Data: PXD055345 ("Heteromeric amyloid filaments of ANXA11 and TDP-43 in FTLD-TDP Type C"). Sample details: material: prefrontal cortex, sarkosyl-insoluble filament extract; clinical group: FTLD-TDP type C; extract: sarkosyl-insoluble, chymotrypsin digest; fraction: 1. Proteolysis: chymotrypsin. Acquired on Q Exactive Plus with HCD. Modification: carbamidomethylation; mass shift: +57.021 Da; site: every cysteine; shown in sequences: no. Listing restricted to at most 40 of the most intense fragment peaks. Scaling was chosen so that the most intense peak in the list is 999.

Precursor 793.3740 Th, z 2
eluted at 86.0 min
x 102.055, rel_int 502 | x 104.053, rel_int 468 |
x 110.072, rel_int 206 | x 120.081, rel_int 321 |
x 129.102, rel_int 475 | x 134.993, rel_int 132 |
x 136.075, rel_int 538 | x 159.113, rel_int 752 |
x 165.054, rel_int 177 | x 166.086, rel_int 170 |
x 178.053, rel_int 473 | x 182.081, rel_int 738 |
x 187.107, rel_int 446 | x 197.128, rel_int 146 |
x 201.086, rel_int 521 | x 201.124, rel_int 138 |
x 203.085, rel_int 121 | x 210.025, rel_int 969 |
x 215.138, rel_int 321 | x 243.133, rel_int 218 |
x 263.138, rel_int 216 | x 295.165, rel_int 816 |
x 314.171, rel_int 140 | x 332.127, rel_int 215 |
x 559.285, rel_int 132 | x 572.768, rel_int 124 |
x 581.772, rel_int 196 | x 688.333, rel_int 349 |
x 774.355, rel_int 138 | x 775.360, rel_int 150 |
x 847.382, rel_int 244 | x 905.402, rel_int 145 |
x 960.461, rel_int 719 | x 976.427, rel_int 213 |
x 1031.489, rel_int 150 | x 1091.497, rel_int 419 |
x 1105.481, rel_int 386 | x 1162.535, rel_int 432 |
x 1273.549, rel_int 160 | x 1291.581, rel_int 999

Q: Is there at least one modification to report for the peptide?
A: The answer is no.

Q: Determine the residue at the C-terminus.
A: Y, that is, tyrosine.

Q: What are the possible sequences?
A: SVSNSEKDIMAEIY
Certainty: almost certain, 99%

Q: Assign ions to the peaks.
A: 1291.58 = b12 | 295.17 = y2 | 159.11 = a2 | 182.08 = y1 | 960.46 = b9 | 136.08 = Y immonium | 201.09 = AE internal | 102.06 = E immonium | 104.05 = M immonium | 187.11 = b2 | 1162.54 = b11 | 1091.50 = b10 | 215.14 = EI-CO internal | 847.38 = b8 | 243.13 = EI internal | 332.13 = MAE internal | 581.77 = b11++ | 314.17 = AEI internal | 572.77 = b11-H2O++ | 203.09 = MA internal

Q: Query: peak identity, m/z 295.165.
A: m/z 295.165 is y2: the last 2 residues (IY), charge 1+.

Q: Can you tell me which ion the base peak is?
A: m/z: 1291.581 | Ion: b12 | Description: the first 12 residues (SVSNSEKDIMAE), charge 1+